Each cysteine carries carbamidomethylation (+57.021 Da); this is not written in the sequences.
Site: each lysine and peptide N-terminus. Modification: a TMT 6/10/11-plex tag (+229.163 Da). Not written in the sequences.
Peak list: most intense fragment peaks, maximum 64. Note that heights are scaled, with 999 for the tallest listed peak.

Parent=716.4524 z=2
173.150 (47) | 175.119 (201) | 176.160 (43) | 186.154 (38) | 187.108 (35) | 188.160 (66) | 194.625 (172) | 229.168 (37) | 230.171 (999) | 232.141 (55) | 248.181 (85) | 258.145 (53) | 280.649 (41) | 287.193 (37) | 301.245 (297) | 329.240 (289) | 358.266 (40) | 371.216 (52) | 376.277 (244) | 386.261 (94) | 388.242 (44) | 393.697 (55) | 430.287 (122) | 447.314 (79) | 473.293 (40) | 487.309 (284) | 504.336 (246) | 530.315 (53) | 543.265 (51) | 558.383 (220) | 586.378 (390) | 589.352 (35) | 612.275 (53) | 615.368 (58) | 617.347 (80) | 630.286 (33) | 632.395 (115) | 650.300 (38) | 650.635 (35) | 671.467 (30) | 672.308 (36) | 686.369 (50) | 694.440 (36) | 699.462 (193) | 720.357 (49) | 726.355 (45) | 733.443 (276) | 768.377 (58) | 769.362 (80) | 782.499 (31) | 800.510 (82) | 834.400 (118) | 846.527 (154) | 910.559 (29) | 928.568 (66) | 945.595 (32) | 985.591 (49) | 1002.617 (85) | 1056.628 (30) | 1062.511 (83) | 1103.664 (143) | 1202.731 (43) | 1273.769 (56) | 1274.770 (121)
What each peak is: 376.277 [y1 +K]; 447.314 [y2 +A]; 504.336 [y3 +G]; 632.395 [y4 +Q]; 733.443 [y5 +T]; 846.527 [y6 +I]; 945.595 [y7 +V]; 1002.617 [y8 +G]; 1103.664 [y9 +T]; 329.240 [b1 +V]; 430.287 [b2 +T]; 487.309 [b3 +G]; 586.378 [b4 +V]; 699.462 [b5 +I]; 800.510 [b6 +T]; 928.568 [b7 +Q]; 985.591 [b8 +G]; 1056.628 [b9 +A]; 358.266 [y1-H2O]; 615.368 [y4-NH3]; 782.499 [b6-H2O]; 910.559 [b7-H2O]; 301.245 [a1]; 558.383 [a4]; 671.467 [a5]; 258.145 [internal-TGV]; 230.171 [intact tag]
Interpretation: VTGVITQGAK - firm
Chemical formula: C58[13C]8H116N14[15N]2O18
Calculated mass: 1430.8863 Da
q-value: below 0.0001
Species: Mus musculus
Observed mass: 1430.890 Da
Stretches of unproven order: none

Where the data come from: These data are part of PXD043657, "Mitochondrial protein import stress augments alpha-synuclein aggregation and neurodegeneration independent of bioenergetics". This one is from Mus musculus. The sample: material: spinal cord, Triton X-100 insoluble fraction; extract: 0.5% Triton X-100 insoluble fraction. The peptides result from digestion with trypsin. Instrument = Orbitrap Fusion Lumos.